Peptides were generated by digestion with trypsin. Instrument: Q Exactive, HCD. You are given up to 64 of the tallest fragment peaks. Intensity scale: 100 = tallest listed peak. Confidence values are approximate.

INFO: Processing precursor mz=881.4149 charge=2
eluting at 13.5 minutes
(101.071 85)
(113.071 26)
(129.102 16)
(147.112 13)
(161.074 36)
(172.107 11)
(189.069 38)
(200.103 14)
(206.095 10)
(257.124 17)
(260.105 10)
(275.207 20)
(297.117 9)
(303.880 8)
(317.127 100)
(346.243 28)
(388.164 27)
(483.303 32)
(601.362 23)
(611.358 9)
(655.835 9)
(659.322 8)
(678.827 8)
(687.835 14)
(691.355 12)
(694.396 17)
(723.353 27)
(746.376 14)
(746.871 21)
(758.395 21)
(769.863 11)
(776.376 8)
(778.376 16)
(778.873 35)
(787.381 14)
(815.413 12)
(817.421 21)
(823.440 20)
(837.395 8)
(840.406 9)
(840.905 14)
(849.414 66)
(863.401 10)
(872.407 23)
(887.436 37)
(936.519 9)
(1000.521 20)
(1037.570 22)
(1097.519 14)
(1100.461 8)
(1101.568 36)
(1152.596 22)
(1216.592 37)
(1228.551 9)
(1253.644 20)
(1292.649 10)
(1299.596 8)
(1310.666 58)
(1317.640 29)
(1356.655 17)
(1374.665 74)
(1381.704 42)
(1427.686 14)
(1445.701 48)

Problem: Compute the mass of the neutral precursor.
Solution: Neutral mass = 2 × (m/z − 1.00728) = 1760.815 Da.

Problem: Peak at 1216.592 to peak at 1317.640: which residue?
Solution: Taking the difference yields 101.048, in agreement with threonine (T), residue mass 101.048.

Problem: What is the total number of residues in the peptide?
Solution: It has 16 residues.

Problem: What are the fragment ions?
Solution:
147.112,y1
275.207,y2
346.243,y3
483.303,y4
611.358,y5
758.395,y6
887.436,y7
1000.521,y8
1101.568,y9
1216.592,y10
1317.640,y11
659.322,y11++
1374.665,y12
687.835,y12++
1445.701,y13
723.353,y13++
787.381,y14++
189.069,b2
317.127,b3
388.164,b4
129.102,y1-H2O
694.396,y6-CH4SO
823.440,y7-CH4SO
936.519,y8-CH4SO
1037.570,y9-CH4SO
1152.596,y10-CH4SO
1253.644,y11-CH4SO
1310.666,y12-CH4SO
1356.655,y12-H2O
655.835,y12-CH4SO++
678.827,y12-H2O++
1381.704,y13-CH4SO
1427.686,y13-H2O
691.355,y13-CH4SO++
778.376,y14-H2O++
778.873,y14-NH3++
161.074,a2
849.414,prec-CH4SO++
872.407,prec-H2O++
172.107,int QA-CO
200.103,int QA
257.124,int QAG
260.105,int MQ
101.071,imm(Q)

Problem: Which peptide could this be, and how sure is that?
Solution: GMQAGTDTLEM[Oxidation]QHAKK
Estimated confidence: secure